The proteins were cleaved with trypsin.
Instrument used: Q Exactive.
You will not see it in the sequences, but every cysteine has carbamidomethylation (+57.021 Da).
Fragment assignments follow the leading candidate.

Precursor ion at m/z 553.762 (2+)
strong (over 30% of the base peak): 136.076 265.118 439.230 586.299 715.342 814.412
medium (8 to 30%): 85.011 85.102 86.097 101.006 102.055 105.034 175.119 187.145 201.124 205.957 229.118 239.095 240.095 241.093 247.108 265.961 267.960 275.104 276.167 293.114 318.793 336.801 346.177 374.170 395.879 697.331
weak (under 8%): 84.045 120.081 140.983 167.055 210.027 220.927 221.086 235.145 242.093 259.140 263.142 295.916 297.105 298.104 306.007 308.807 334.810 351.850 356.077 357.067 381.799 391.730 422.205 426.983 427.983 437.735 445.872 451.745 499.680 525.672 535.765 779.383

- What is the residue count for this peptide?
  The peptide has 8 residues.

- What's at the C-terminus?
  R, arginine.

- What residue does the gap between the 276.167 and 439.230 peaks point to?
  The gap equals 163.063 and corresponds to tyrosine (Y), which has a residue mass of 163.063.

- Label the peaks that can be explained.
  84.045 (E-H2O immonium); 102.055 (a1); 120.081 (F immonium); 136.076 (Y immonium); 175.119 (y1); 201.124 (int(VE-CO)); 229.118 (int(VE)); 235.145 (int(YV-CO)); 259.140 (y2-NH3); 263.142 (int(YV)); 265.118 (a2); 275.104 (b2-H2O); 276.167 (y2); 293.114 (b2); 374.170 (b3-H2O); 422.205 (y3-NH3); 439.230 (y3); 586.299 (y4); 697.331 (y5-H2O); 715.342 (y5); 814.412 (y6)

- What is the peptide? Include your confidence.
  EYVEFYTR (confidence 99%)

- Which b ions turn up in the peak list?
  b2.

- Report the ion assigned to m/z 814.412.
  Identity of m/z 814.412: y6 - the last 6 residues (VEFYTR), charge 1+.